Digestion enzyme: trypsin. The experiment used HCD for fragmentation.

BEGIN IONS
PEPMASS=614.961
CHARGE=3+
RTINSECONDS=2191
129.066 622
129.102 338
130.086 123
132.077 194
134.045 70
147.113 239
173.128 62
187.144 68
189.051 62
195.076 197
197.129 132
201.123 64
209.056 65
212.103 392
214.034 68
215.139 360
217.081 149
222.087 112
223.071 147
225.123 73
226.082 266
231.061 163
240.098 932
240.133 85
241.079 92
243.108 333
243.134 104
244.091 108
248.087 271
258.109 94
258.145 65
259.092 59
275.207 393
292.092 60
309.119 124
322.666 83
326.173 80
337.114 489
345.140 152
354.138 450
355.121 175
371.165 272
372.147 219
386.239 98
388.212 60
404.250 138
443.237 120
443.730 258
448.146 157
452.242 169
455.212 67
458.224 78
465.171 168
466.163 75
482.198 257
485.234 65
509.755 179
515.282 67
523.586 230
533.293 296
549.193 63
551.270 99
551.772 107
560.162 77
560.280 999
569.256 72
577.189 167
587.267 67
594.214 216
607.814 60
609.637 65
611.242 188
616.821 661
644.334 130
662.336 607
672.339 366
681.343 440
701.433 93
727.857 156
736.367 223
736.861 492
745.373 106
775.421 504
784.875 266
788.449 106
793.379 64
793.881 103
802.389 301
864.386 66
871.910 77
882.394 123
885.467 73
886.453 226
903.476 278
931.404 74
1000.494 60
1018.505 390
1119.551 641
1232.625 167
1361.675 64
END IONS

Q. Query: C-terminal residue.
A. It is lysine (K).

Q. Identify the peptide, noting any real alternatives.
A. [-17.0265]-QQNQEITDQLEEEKK
Probability: 99%

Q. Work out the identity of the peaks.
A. 129.102 [y1-H2O] | 130.086 [y1-NH3] | 147.113 [y1] | 187.144 [internal IT-CO] | 197.129 [internal IT-H2O] | 212.103 [a2] | 215.139 [internal IT] | 217.081 [internal TD] | 222.087 [b2-H2O] | 223.071 [b2-NH3] | 225.123 [internal EI-H2O] | 240.098 [b2] | 243.108 [internal QN] | 243.134 [internal EI] | 244.091 [internal DQ] | 258.109 [internal QE] | 258.145 [y4-H2O 2+] | 259.092 [internal EE] | 275.207 [y2] | 322.666 [y5-H2O 2+] | 337.114 [b3-NH3] | 345.140 [internal TDQ] | 354.138 [b3] | 371.165 [internal QNQ] | 386.239 [y3-H2O] | 388.212 [y6 2+] | 404.250 [y3] | 443.237 [y7-H2O 2+] | 443.730 [y7-NH3 2+] | 452.242 [y7 2+] | 458.224 [internal ITDQ] | 465.171 [b4-NH3] | 482.198 [b4] | 485.234 [internal NQEI] | 509.755 [y8 2+] | 515.282 [y4-H2O] | 533.293 [y4] | 551.270 [y9-H2O 2+] | 551.772 [y9-NH3 2+] | 560.280 [y9 2+] | 594.214 [b5-NH3] | 607.814 [y10-H2O 2+] | 611.242 [b5] | 616.821 [y10 2+] | 662.336 [y5] | 672.339 [y11-H2O 2+] | 681.343 [y11 2+] | 736.367 [y12-H2O 2+] | 736.861 [y12-NH3 2+] | 745.373 [y12 2+] | 775.421 [y6] | 793.881 [y13-NH3 2+] | 802.389 [y13 2+] | 885.467 [y7-H2O] | 886.453 [y7-NH3] | 903.476 [y7] | 1000.494 [y8-H2O] | 1018.505 [y8] | 1119.551 [y9] | 1232.625 [y10] | 1361.675 [y11]